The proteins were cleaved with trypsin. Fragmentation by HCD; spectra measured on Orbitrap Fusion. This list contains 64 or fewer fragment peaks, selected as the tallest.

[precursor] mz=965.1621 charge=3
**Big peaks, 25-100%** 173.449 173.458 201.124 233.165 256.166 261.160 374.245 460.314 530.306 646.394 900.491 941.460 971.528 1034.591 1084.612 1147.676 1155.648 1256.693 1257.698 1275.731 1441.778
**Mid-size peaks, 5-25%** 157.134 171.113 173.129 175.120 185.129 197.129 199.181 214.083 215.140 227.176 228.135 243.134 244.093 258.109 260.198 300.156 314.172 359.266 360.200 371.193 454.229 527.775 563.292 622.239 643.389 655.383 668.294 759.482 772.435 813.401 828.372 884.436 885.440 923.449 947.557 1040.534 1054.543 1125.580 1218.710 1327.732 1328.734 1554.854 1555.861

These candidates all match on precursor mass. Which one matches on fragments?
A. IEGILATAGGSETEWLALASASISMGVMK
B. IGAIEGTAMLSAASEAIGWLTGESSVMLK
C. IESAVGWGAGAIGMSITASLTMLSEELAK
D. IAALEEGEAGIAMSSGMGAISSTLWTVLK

IAALEEGEAGIAMSSGMGAISSTLWTVLK, listed as D.

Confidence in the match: 0.99
What each peak is:
1034.591: y_9
941.460: b_10
1275.731: y_12
256.166: b_3
1147.676: y_10
646.394: y_5
460.314: y_4
947.557: y_8
1125.580: b_12
260.198: y_2
185.129: b_2
258.109: int(GEA)
1054.543: b_11
371.193: int(EAGI)
813.401: b_8
157.134: a_2
1218.710: y_11
359.266: y_3
759.482: y_6
314.172: int(ALE)
884.436: b_9
923.449: b_10-H2O
Probably mixed in: LFIINATALAQEIGLGQR (2+), giving y_1 175.120, b_2 261.160, y_3 360.200, b_3 374.245, y_5 530.306, y_6 643.389, y_7 772.435, y_8 900.491, y_9 971.528, y_10 1084.612, y_11 1155.648, y_12 1256.693, y_13 1327.732, y_14 1441.778, y_15 1554.854